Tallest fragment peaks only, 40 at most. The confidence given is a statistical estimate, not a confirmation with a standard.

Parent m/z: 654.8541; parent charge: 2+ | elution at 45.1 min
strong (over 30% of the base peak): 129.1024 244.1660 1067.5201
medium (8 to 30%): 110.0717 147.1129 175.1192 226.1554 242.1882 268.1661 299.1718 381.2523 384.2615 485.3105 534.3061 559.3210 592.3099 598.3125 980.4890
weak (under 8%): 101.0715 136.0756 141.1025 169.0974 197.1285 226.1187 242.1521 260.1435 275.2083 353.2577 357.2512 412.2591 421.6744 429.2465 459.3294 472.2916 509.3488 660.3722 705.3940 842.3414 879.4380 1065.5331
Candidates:
1) LKSTC(pam)IYGGAPK - probable
Modifications: propionamide on C5
Error: +2.2 ppm
Stretches of unproven order: G8-A10
Ion assignments: y_1-H2O 129.1024 | imm(Y) 136.0756 | y_1 147.1129 | internal GAP 226.1187 | y_2-H2O 226.1554 | b_2 242.1882 | y_2 244.1660 | b_4-H2O 412.2591 | y_5 429.2465 | y_6 592.3099 | y_11²⁺ 598.3125 | y_7 705.3940 | y_8 879.4380 | y_9 980.4890 | b_10 1065.5331 | y_10 1067.5201

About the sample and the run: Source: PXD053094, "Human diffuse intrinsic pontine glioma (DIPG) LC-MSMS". Sample source (organism): Homo sapiens. The sample: material: anti-Flag immunoprecipitate from whole-cell lysate; extract: Flag affinity pull-down, SDS-PAGE gel bands. Protein cleavage by trypsin. Instrument and fragmentation method: Q Exactive HF, HCD.